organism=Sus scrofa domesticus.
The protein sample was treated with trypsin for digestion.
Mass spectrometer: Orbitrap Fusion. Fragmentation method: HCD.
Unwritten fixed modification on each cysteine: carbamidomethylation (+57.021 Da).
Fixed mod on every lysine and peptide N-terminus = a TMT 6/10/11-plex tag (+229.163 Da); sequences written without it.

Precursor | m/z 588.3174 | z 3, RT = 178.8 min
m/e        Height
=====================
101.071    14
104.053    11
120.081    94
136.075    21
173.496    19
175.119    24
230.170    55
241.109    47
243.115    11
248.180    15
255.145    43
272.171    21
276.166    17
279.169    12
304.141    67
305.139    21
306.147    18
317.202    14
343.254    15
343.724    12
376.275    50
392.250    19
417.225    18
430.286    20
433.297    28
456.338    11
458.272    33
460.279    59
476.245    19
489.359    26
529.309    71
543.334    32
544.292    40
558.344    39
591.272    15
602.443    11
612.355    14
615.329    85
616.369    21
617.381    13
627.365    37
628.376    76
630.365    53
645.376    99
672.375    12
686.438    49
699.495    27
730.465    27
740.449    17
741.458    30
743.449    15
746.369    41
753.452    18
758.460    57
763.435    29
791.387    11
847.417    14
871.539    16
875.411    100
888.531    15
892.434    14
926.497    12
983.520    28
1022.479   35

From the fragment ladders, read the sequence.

A precursor at m/z 588.3174 with charge 3+ means a neutral mass of 1761.930 Da.

Stepping through the y ions from the C-terminus, beginning from water plus a proton (19.018):
y1 175.119: +156.101 = R
y2 272.171: +97.052 = P
y4 458.272: +186.101 = perhaps S + V (order unknown)
y5 529.309: +71.037 = A
y6 628.376: +99.067 = V
y7 741.458: +113.082 = L/I
y8 888.531: +147.073 = F
What is left from the last y ion to MH+: 874.41 = a gap that this step does not resolve

Series: b; read from: N-terminus; start: a proton (1.007):
b? 544.292: +543.285 = perhaps Q + W, after taking off the terminal +229.16 (order unknown)
b? 615.329: +71.037 = A
b? 746.369: +131.040 = M
b? 875.411: +129.042 = E
b? 1022.479: +147.068 = F

These steps get as far as [gap 543.285]AMEFLVA[gap 186.101]PR, leaving the gaps open. L = Leu or Ile.

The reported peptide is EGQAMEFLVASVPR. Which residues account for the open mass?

Gap 543.285 -> (+229.16)-EGQ (543.286)
Gap 186.101 -> SV (186.100)
Peptide mass: 1761.929 Da (calculated).

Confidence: 99%
Fragment ions: y1 +R at 175.119; y2 +P at 272.171; y4 +SV at 458.272; y5 +A at 529.309; y6 +V at 628.376; y7 +L at 741.458; y8 +F at 888.531; b3 +EGQ at 544.292; b4 +A at 615.329; b5 +M at 746.369; b6 +E at 875.411; b7 +F at 1022.479; y2-17 at 255.145; a6 at 847.417; immonium Q at 101.071; immonium M at 104.053; immonium F at 120.081; whole tag at 230.170